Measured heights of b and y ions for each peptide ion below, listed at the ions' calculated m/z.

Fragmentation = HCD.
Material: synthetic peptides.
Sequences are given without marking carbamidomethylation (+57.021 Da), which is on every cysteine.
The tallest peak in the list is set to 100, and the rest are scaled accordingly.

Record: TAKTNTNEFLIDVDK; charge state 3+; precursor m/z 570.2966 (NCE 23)
1120.563; 3.3 [b10+]
1092.557; 3.3 [y9+]
1007.479; 12.0 [b9+]
978.514; 17.8 [y8+]
860.411; 33.1 [b8+]
849.472; 58.8 [y7+]
804.417; 3.9 [y14++]
781.888; 0.7 [b14++]
768.899; 17.7 [y13++]
731.368; 11.2 [b7+]
702.403; 86.9 [y6+]
674.841; 1.5 [b12++]
617.327; 11.9 [b11++]
617.325; 11.9 [b6+]
597.306; 0.8 [y10++]
589.319; 100.0 [y5+]
560.785; 8.0 [b10++]
546.782; 7.9 [y9++]
516.278; 4.4 [b5+]
504.243; 13.2 [b9++]
476.235; 35.3 [y4+]
430.709; 40.4 [b8++]
425.239; 14.4 [y7++]
366.188; 13.8 [b7++]
361.208; 8.1 [y3+]
351.705; 11.0 [y6++]
309.166; 2.1 [b6++]
301.187; 1.5 [b3+]
295.163; 6.4 [y5++]
262.140; 7.4 [y2+]
173.092; 15.4 [b2+]
147.113; 3.6 [y1+]

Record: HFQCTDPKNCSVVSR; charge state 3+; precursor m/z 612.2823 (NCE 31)
1046.541; 4.8 [y9+]
1014.446; 0.4 [b8+]
949.488; 2.5 [y8+]
886.351; 0.4 [b7+]
849.390; 7.2 [y14++]
821.393; 30.3 [y7+]
789.298; 50.6 [b6+]
775.856; 4.1 [y13++]
711.827; 2.4 [y12++]
707.350; 8.1 [y6+]
674.271; 0.5 [b5+]
644.763; 0.5 [b10++]
573.224; 2.2 [b4+]
564.748; 0.5 [b9++]
547.320; 4.9 [y5+]
523.774; 100.0 [y9++]
475.248; 9.9 [y8++]
460.288; 1.7 [y4+]
413.193; 2.6 [b3+]
361.219; 2.1 [y3+]
285.135; 11.2 [b2+]
262.151; 2.9 [y2+]
175.119; 2.4 [y1+]

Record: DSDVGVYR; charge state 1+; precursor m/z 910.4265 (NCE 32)
795.400; 43.4 [y7+]
708.367; 3.1 [y6+]
593.341; 100.0 [y5+]
573.251; 6.5 [b6+]
494.272; 6.2 [y4+]
474.183; 20.4 [b5+]
437.251; 1.2 [y3+]
417.162; 3.8 [b4+]
338.182; 5.3 [y2+]
318.093; 9.5 [b3+]
203.066; 1.2 [b2+]
175.119; 22.3 [y1+]

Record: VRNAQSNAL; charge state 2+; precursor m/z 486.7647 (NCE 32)
841.427; 39.1 [b8+]
770.390; 100.0 [b7+]
656.347; 31.2 [b6+]
569.315; 93.6 [b5+]
441.257; 18.3 [b4+]
421.217; 41.7 [b8++]
370.220; 6.8 [b3+]
328.677; 8.5 [b6++]
285.161; 18.4 [b5++]
256.177; 11.0 [b2+]
203.139; 21.2 [y2+]
132.102; 39.4 [y1+]

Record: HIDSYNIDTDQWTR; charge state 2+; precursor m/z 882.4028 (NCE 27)
1513.655; 19.9 [y12+]
1398.628; 11.0 [y11+]
1174.501; 13.0 [b10+]
1148.533; 24.0 [y9+]
958.427; 8.1 [b8+]
921.406; 20.0 [y7+]
843.400; 9.7 [b7+]
806.379; 21.1 [y6+]
730.315; 9.3 [b6+]
590.305; 22.8 [y4+]
453.209; 14.9 [b4+]
366.177; 30.2 [b3+]
251.150; 100.0 [b2+]
175.119; 12.1 [y1+]